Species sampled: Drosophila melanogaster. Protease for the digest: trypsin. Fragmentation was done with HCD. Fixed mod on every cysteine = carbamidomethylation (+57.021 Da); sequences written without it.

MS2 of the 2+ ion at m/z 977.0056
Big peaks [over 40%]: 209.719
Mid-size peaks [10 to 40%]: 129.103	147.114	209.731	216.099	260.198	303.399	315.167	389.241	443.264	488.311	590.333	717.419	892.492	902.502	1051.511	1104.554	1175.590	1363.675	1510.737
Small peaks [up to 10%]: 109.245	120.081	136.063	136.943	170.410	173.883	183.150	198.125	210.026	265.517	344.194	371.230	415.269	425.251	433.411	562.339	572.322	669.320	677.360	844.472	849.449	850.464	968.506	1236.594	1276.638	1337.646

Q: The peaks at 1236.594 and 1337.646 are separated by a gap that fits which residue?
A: The observed gap, 101.052, agrees with the residue mass of threonine (T), 101.048.

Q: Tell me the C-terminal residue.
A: Lysine, symbol K.

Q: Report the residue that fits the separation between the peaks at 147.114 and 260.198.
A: Gap 113.084: leucine or isoleucine (L/I), residue mass 113.084.

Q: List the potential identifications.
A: KSQVFSTASDGQTQVEIK - high, 99%

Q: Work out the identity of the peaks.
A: immonium F 120.08 | y1-H2O 129.10 | y1 147.11 | b2-H2O 198.13 | int SQ 216.10 | y2 260.20 | int SQV 315.17 | b3 344.19 | y3-H2O 371.23 | y3 389.24 | a4 415.27 | b4-H2O 425.25 | b4 443.26 | y4 488.31 | a5 562.34 | b5-H2O 572.32 | b5 590.33 | b13++ 669.32 | b6 677.36 | y6 717.42 | b8 849.45 | y8 902.50 | precursor-NH3++ 968.51 | b10 1051.51 | y10 1104.55 | y11 1175.59 | b12 1236.59 | y12 1276.64 | b13 1337.65 | y13 1363.68 | y14 1510.74

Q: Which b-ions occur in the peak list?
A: b3, b4, b5, b6, b8, b10, b12 and b13.

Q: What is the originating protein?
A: Heat shock 70 kDa protein cognate 5 (Hsc70-5, P29845), residues 468 to 485.

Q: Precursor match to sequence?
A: Computed m/z 976.9998, giving +5.9 ppm error.